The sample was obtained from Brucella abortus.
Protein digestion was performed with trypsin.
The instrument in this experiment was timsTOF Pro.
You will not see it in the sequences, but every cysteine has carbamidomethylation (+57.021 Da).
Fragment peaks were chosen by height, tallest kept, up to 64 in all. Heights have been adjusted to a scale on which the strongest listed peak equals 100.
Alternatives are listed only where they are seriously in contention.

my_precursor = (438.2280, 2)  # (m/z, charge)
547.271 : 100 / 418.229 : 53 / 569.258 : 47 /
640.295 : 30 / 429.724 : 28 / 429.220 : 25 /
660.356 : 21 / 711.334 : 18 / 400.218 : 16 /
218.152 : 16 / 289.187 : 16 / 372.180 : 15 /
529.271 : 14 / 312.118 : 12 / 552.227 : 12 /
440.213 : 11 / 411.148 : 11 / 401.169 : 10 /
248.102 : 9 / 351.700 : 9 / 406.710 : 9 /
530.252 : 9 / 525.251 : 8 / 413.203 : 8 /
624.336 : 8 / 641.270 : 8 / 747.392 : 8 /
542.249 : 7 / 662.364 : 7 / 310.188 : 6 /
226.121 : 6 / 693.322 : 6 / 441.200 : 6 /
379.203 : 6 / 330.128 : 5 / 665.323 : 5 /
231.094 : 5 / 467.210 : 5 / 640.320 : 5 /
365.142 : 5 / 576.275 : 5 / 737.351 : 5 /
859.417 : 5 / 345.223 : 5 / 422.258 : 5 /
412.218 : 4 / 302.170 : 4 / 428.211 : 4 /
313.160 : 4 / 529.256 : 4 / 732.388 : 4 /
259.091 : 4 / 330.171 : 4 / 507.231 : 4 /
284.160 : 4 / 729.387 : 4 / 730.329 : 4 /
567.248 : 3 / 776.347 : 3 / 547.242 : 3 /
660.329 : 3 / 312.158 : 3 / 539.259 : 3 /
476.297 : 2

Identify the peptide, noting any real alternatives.
KAEEEAAK (confidence 0.90)

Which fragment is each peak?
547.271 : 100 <y5+> / 418.229 : 53 <y4+> / 569.258 : 47 <b5-H2O+> /
640.295 : 30 <b6-H2O+> / 429.724 : 28 <unassigned> / 429.220 : 25 <precursor-H2O++> /
660.356 : 21 <unassigned> / 711.334 : 18 <b7-H2O+> / 400.218 : 16 <y4-H2O+> /
218.152 : 16 <y2+> / 289.187 : 16 <y3+> / 372.180 : 15 <unassigned> /
529.271 : 14 <unassigned> / 312.118 : 12 <int(AEE-H2O)> / 552.227 : 12 <unassigned> /
440.213 : 11 <b4-H2O+> / 411.148 : 11 <unassigned> / 401.169 : 10 <int(EEAA)> /
248.102 : 9 <unassigned> / 351.700 : 9 <unassigned> / 406.710 : 9 <unassigned> /
530.252 : 9 <y5-NH3+> / 525.251 : 8 <unassigned> / 413.203 : 8 <unassigned> /
624.336 : 8 <unassigned> / 641.270 : 8 <b6-NH3+> / 747.392 : 8 <unassigned> /
542.249 : 7 <unassigned> / 662.364 : 7 <unassigned> / 310.188 : 6 <unassigned> /
226.121 : 6 <unassigned> / 693.322 : 6 <unassigned> / 441.200 : 6 <b4-NH3+> /
379.203 : 6 <unassigned> / 330.128 : 5 <int(AEE)> / 665.323 : 5 <unassigned> /
231.094 : 5 <unassigned> / 467.210 : 5 <unassigned> / 640.320 : 5 <unassigned> /
365.142 : 5 <unassigned> / 576.275 : 5 <unassigned> / 737.351 : 5 <unassigned> /
859.417 : 5 <unassigned> / 345.223 : 5 <unassigned> / 422.258 : 5 <unassigned> /
412.218 : 4 <unassigned> / 302.170 : 4 <unassigned> / 428.211 : 4 <unassigned> /
313.160 : 4 <unassigned> / 529.256 : 4 <y5-H2O+> / 732.388 : 4 <unassigned> /
259.091 : 4 <int(EE)> / 330.171 : 4 <unassigned> / 507.231 : 4 <unassigned> /
284.160 : 4 <unassigned> / 729.387 : 4 <unassigned> / 730.329 : 4 <y7-NH3+> /
567.248 : 3 <unassigned> / 776.347 : 3 <unassigned> / 547.242 : 3 <unassigned> /
660.329 : 3 <unassigned> / 312.158 : 3 <b3-NH3+> / 539.259 : 3 <unassigned> /
476.297 : 2 <unassigned>